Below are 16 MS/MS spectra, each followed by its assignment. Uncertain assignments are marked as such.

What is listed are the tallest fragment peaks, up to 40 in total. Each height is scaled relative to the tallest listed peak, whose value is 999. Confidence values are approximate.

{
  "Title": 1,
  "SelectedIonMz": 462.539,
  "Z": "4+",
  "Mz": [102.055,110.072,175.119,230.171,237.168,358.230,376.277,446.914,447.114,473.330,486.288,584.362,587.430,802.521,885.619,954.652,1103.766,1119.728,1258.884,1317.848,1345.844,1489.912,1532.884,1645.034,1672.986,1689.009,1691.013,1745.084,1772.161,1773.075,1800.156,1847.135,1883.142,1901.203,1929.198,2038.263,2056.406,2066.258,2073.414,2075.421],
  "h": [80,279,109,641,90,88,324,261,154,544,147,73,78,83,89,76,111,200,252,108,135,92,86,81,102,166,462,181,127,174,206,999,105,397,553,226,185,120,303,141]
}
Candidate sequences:
1. [TMT6plex]-QQLETEK[TMT6plex]K[TMT6plex]R (90%)
Peak identities: 1847.14 parent; 230.17 whole tag; 1119.73 y5; 486.29 b2; 175.12 y1; 1489.91 y8; 358.23 b1; 102.06 Imm-E

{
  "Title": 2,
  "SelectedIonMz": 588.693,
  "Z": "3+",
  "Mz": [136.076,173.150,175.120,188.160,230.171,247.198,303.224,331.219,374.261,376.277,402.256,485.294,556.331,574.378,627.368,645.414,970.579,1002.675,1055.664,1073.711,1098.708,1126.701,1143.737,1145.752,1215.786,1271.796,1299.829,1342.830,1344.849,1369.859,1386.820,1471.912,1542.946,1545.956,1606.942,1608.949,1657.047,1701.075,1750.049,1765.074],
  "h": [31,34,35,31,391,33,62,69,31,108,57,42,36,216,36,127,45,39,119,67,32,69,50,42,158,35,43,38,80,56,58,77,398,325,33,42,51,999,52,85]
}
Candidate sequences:
1. [TMT6plex]-TAM[Oxidation]AAAK[TMT6plex]APTK[TMT6plex] (99%)
Peak identities: 230.17 whole tag; 574.38 y3; 1215.79 y8; 645.41 y4; 1055.66 b7-CH4SO; 376.28 y1; 1126.70 b8-CH4SO; 331.22 b1; 1073.71 y6; 303.22 a1; 402.26 b2; 1369.86 y10-CH4SO; 485.29 b3-CH4SO; 1002.68 y5; 556.33 b4-CH4SO; 627.37 b5-CH4SO; 374.26 a2

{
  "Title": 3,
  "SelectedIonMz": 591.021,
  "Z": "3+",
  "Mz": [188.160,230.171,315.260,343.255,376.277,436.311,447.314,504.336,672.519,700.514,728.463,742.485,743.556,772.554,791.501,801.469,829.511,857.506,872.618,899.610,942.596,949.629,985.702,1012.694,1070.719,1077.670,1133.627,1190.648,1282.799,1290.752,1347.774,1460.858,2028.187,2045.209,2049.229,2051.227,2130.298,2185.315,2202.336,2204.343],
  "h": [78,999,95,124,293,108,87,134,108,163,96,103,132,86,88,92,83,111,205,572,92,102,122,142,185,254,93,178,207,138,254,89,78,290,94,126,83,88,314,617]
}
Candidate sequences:
1. [TMT6plex]-REQITLPEQAK[TMT6plex] (90%)
Peak identities: 230.17 whole tag; 376.28 y1; 857.51 b5; 801.47 y5; 447.31 y2; 829.51 a5

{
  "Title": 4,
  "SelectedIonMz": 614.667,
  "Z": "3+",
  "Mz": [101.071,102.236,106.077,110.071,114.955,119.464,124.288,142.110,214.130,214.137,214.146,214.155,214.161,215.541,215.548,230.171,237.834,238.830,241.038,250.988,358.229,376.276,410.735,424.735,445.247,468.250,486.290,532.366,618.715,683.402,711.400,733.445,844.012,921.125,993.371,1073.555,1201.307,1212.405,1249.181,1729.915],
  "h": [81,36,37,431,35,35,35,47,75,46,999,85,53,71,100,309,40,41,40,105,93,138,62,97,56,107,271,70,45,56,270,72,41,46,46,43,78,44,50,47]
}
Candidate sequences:
1. [TMT6plex]-QQPQHSSSSNGVK[TMT6plex] (99%)
Peak identities: 110.07 Imm-H; 230.17 whole tag; 486.29 b2; 711.40 b4; 376.28 y1; 468.25 b6(2+); 424.74 b5(2+); 358.23 b1; 101.07 Imm-Q; 733.45 y5; 532.37 y3; 445.25 y7-H2O(2+); 683.40 a4

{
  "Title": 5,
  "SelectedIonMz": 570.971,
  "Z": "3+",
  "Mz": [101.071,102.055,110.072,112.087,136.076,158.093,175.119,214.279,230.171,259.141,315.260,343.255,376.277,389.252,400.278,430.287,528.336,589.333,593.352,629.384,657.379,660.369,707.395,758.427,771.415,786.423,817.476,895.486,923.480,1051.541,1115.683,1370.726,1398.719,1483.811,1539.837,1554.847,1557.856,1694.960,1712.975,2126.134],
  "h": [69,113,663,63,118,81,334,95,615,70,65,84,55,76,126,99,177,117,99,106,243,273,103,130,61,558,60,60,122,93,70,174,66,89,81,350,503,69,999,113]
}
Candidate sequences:
1. [TMT6plex]-GLQEEHQAAELTR (99%)
Peak identities: 110.07 Imm-H; 230.17 whole tag; 786.42 b5; 175.12 y1; 660.37 y6; 657.38 b4; 528.34 b3; 758.43 a5; 400.28 b2; 923.48 b6; 589.33 y5; 102.06 Imm-E; 629.38 a4; 1051.54 b7; 158.09 y1-NH3; 389.25 y3; 259.14 y2-NH3; 101.07 Imm-Q; 112.09 Imm-R-NH3; 895.49 a6

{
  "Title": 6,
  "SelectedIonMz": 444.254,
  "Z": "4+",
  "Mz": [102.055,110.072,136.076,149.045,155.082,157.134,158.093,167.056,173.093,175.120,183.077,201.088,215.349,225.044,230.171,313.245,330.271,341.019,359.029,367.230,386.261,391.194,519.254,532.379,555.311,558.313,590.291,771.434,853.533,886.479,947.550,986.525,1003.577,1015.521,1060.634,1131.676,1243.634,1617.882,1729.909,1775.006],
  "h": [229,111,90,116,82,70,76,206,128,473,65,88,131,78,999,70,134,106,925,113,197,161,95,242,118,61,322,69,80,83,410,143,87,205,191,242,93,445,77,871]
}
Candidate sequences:
1. [TMT6plex]-REGAQNEVEK[TMT6plex]R (90%)
Peak identities: 230.17 whole tag; 175.12 y1; 532.38 y2; 102.06 Imm-E; 555.31 b3-NH3; 1003.58 y6; 158.09 y1-NH3; 771.43 b5

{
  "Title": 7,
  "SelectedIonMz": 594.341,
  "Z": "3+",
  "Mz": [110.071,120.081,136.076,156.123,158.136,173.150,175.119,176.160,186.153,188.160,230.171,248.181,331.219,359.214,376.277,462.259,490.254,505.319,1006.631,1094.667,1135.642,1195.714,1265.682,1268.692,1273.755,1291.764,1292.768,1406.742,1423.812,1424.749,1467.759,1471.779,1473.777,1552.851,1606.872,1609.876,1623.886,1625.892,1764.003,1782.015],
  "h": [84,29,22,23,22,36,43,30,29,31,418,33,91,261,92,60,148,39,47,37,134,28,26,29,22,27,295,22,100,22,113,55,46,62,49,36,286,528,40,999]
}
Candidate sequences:
1. [TMT6plex]-EMPTSGSK[TMT6plex]EK[TMT6plex] (99%)
Peak identities: 230.17 whole tag; 359.21 b1; 490.25 b2; 376.28 y1; 331.22 a1; 462.26 a2; 1006.63 y5; 505.32 y2; 1291.76 y8; 1273.76 y8-H2O

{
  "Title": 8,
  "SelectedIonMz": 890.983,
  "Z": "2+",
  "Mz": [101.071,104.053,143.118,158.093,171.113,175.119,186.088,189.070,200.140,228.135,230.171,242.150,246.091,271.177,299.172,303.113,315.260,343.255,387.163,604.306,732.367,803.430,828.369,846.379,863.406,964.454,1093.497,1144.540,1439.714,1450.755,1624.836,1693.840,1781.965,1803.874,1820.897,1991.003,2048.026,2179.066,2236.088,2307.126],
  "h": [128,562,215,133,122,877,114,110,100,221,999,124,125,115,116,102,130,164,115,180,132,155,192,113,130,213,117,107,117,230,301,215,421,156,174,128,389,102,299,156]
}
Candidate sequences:
1. [TMT6plex]-LTAC[Carbamidomethyl]QVATAFNLSR (60%)
Peak identities: 230.17 whole tag; 175.12 y1; 343.26 b1; 803.43 b5; 158.09 y1-NH3; 315.26 a1; 101.07 Imm-Q

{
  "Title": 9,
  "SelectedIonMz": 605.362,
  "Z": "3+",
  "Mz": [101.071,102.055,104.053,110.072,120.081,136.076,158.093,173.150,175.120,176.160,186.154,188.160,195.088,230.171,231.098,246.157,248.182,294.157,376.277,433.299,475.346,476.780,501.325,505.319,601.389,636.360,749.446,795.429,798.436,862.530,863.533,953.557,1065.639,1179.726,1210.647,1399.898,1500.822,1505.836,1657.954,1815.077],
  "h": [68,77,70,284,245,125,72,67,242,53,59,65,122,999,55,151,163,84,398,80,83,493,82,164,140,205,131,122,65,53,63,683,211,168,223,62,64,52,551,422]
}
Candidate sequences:
1. [TMT6plex]-SK[TMT6plex]YDILMEK[TMT6plex] (99%)
Peak identities: 230.17 whole tag; 476.78 b4(2+); 376.28 y1; 1065.64 b5; 636.36 y3; 505.32 y2; 749.45 y4; 136.08 Imm-Y; 102.06 Imm-E; 104.05 Imm-M; 862.53 y5

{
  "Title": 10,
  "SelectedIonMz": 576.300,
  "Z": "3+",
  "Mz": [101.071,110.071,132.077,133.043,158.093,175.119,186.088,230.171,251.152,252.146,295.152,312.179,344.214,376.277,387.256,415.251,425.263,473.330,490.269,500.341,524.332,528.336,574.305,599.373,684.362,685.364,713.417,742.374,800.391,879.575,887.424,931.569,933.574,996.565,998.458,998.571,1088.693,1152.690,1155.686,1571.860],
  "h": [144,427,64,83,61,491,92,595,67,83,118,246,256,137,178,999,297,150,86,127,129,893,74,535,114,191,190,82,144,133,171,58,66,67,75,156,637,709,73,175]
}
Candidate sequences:
1. [TMT6plex]-NALANQSDC[Carbamidomethyl]VLHR (99%)
Peak identities: 415.25 b2; 528.34 b3; 230.17 whole tag; 599.37 b4; 175.12 y1; 110.07 Imm-H; 425.26 y3; 344.21 b1; 312.18 y2; 713.42 b5; 387.26 a2; 101.07 Imm-Q; 524.33 y4; 500.34 a3; 295.15 y2-NH3; 684.36 y5; 186.09 internal AN; 133.04 Imm-C(cam); 251.15 internal LH; 158.09 y1-NH3

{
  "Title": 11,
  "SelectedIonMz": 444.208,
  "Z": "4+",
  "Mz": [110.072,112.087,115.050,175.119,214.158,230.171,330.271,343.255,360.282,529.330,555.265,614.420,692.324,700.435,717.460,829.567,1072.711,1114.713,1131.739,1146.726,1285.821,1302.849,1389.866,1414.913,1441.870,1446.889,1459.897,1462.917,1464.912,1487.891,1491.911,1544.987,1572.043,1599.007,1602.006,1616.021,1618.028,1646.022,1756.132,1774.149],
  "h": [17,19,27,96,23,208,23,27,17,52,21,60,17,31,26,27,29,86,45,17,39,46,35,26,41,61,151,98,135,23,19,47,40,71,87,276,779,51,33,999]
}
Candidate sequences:
1. [TMT6plex]-LQGSC[Carbamidomethyl]FC[Carbamidomethyl]HGHADR (90%)
Peak identities: 230.17 whole tag; 175.12 y1; 343.26 b1; 555.27 y5; 112.09 Imm-R-NH3; 692.32 y6; 110.07 Imm-H

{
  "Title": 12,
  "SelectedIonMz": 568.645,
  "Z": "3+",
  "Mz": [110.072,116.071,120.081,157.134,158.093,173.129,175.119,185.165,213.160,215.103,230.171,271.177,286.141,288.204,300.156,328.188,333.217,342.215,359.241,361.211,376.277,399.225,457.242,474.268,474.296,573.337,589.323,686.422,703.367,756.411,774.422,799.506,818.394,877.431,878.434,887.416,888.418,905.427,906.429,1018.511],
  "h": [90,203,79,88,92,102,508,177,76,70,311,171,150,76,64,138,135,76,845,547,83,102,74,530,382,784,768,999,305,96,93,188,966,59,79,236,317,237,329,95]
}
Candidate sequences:
1. [TMT6plex]-MLDNDSILVDAIR (99%)
Peak identities: 686.42 y6; 818.39 b5; 359.24 y3; 573.34 y5; 589.32 b3; 361.21 b1; 474.27 y4; 175.12 y1; 474.30 b2; 230.17 whole tag; 703.37 b4; 905.43 b6; 887.42 b6-H2O; 799.51 y7; 185.17 internal LV-CO; 271.18 y2-NH3; 286.14 internal VDA; 328.19 internal LVD; 333.22 a1; 399.23 internal LVDA; 1018.51 b7; 158.09 y1-NH3; 288.20 y2; 213.16 internal LV; 342.22 y3-NH3; 457.24 y4-NH3; 215.10 internal VD; 300.16 internal DAI; 877.43 a6

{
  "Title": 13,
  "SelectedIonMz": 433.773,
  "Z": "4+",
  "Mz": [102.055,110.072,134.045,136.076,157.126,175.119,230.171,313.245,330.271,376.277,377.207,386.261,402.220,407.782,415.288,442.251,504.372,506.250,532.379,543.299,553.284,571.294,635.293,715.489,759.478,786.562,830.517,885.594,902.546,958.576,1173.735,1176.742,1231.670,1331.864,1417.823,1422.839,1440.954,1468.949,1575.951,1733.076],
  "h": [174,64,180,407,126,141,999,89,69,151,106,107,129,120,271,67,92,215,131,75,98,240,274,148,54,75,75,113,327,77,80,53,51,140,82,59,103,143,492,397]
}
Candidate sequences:
1. [TMT6plex]-GDK[TMT6plex]AQIEK[TMT6plex]R (90%)
Peak identities: 230.17 whole tag; 102.06 Imm-E; 175.12 y1; 532.38 y2; 402.22 b2; 958.58 b5; 830.52 b4; 759.48 b3

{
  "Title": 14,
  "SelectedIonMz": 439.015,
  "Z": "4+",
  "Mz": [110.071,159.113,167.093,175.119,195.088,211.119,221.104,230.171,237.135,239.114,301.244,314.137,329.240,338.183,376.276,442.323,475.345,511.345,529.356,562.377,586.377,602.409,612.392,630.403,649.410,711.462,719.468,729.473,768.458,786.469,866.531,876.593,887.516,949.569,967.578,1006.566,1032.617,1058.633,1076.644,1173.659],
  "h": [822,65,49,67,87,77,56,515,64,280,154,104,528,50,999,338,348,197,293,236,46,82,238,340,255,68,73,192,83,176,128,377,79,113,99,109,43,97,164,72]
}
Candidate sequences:
1. [TMT6plex]-VLSTVHTHSSVK[TMT6plex] (99%)
Peak identities: 376.28 y1; 110.07 Imm-H; 329.24 b1; 230.17 whole tag; 475.35 y2; 630.40 b4; 442.32 b2; 529.36 b3; 239.11 internal HT; 649.41 y4; 612.39 b4-H2O; 562.38 y3; 511.35 b3-H2O; 729.47 b5; 786.47 y5; 301.24 a1; 866.53 b6; 949.57 b7-H2O; 1006.57 y7-H2O; 967.58 b7; 768.46 y5-H2O; 602.41 a4; 887.52 y6; 211.12 internal HT-CO; 1173.66 b9-H2O; 711.46 b5-H2O; 237.14 internal VH; 221.10 internal HT-H2O; 338.18 internal TVH

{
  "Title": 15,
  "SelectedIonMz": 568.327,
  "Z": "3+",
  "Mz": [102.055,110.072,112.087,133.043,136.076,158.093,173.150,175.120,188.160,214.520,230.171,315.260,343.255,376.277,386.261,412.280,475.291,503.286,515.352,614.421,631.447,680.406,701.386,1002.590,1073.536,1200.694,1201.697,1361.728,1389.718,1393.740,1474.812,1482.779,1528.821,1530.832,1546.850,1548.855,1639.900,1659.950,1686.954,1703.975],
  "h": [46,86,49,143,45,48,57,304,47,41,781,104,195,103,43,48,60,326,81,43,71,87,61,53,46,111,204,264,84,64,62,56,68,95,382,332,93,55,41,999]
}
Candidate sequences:
1. [TMT6plex]-LC[Carbamidomethyl]PTNQEVK[TMT6plex]R (99%)
Peak identities: 230.17 whole tag; 503.29 b2; 175.12 y1; 343.26 b1; 133.04 Imm-C(cam); 1200.69 y8; 315.26 a1; 515.35 y2-NH3; 631.45 y3; 701.39 b4; 475.29 a2; 1002.59 y6; 112.09 Imm-R-NH3; 158.09 y1-NH3; 102.06 Imm-E; 614.42 y3-NH3

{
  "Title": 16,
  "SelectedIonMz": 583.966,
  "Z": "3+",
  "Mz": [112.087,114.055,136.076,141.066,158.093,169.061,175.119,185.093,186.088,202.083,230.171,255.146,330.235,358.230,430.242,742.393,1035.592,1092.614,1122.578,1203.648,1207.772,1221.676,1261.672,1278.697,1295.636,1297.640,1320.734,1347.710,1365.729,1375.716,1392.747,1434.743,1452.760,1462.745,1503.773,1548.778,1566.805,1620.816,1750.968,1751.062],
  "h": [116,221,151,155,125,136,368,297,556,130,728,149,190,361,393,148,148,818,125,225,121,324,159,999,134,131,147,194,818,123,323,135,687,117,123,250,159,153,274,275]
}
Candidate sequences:
1. [Acetyl]-AANSSGQGFQNK[TMT6plex]NR (90%)
Peak identities: 1092.61 y7; 230.17 whole tag; 175.12 y1; 185.09 b2; 1548.78 y12-NH3; 1203.65 y8-NH3; 114.06 b1; 1347.71 y10-NH3; 1035.59 y6; 1434.74 y11-NH3; 158.09 y1-NH3; 112.09 Imm-R-NH3

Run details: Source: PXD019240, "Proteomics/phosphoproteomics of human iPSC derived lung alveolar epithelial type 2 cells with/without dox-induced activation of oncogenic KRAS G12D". The sample was prepared from Homo sapiens. Protease used: trypsin. The peptides were measured on Q Exactive HF-X. Note that fragments of known charge are reported as if singly charged.